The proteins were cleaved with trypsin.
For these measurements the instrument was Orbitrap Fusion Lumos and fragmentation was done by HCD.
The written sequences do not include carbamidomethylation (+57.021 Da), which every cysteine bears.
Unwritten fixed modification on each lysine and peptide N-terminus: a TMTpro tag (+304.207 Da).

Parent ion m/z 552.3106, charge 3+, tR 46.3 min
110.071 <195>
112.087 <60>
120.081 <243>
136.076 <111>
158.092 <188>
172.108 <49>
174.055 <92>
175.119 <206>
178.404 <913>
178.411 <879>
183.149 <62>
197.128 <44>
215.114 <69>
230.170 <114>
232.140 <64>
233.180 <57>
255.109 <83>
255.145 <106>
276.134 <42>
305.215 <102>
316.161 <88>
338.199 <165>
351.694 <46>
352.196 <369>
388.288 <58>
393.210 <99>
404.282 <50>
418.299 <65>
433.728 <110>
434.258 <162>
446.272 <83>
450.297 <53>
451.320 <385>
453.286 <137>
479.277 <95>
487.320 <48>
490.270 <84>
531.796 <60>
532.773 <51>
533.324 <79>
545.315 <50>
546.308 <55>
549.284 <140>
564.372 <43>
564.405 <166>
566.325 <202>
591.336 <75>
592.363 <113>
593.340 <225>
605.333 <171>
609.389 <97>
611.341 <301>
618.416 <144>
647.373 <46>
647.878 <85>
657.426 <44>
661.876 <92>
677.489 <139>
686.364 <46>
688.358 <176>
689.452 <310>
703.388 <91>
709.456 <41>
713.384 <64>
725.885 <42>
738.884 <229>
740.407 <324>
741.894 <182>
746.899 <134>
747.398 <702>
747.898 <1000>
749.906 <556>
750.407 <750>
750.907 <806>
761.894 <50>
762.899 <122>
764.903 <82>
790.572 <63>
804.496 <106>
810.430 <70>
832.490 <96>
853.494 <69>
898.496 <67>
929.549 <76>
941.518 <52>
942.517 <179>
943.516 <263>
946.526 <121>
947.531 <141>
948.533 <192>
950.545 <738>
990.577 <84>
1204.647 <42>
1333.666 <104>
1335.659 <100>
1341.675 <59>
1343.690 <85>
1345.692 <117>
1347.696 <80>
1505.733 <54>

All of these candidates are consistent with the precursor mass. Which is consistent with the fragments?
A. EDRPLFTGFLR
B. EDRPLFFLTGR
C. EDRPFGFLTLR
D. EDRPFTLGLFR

(B)
b and y ions matched to peaks: 9 for A, 13 for B, 6 for C and 6 for D.

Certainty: 99%
Fragment matches:
950.545 → y8
740.407 → y6
611.341 → y10 2+
120.081 → imm(F)
593.340 → y5
175.119 → y1
158.092 → y1-NH3
688.358 → b3-NH3
605.333 → b7 2+
434.258 → b1
549.284 → b2
305.215 → intact tag
393.210 → b4-NH3 2+
661.876 → b8 2+
703.388 → b9-H2O 2+
316.161 → y3-NH3
446.272 → y4
215.114 → y2-NH3
853.494 → y7
898.496 → b5-NH3
232.140 → y2
531.796 → b6 2+
112.087 → imm(R-NH3)
546.308 → prec-H2O 3+
545.315 → y9-NH3 2+
1204.647 → y10-NH3